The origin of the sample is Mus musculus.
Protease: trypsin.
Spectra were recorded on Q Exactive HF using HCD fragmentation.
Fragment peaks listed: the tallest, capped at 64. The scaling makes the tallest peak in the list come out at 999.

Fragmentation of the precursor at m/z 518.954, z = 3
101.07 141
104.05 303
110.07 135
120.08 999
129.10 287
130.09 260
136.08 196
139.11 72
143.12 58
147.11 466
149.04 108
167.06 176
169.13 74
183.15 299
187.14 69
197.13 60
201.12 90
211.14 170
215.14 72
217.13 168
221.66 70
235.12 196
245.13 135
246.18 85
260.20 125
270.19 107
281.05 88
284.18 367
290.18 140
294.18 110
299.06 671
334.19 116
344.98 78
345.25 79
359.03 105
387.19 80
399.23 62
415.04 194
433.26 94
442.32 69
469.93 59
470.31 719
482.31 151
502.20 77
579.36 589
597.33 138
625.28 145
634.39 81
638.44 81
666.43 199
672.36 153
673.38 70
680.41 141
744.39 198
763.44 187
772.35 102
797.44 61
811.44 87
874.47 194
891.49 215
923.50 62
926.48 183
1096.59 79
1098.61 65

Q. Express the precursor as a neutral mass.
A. Result 1553.840 Da; calc: (m/z − 1.00728) × 3.

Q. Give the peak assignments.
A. 147.11 y1, 246.18 y2, 345.25 y3, 482.31 y4, 579.36 y5, 290.18 y5^2, 680.41 y6, 811.44 y7, 926.48 y8, 1096.59 y10, 469.93 y13^3, 245.13 b2, 744.39 b7, 129.10 y1-H2O, 130.09 y1-NH3, 217.13 a2, 334.19 int. PHV, 387.19 int. TGLD, 433.26 int. PHVV, 597.33 int. PLTGLD, 104.05 imm. M, 110.07 imm. H, 120.08 imm. F

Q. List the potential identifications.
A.
#1 FPLTGLDMTPHVVK (90%)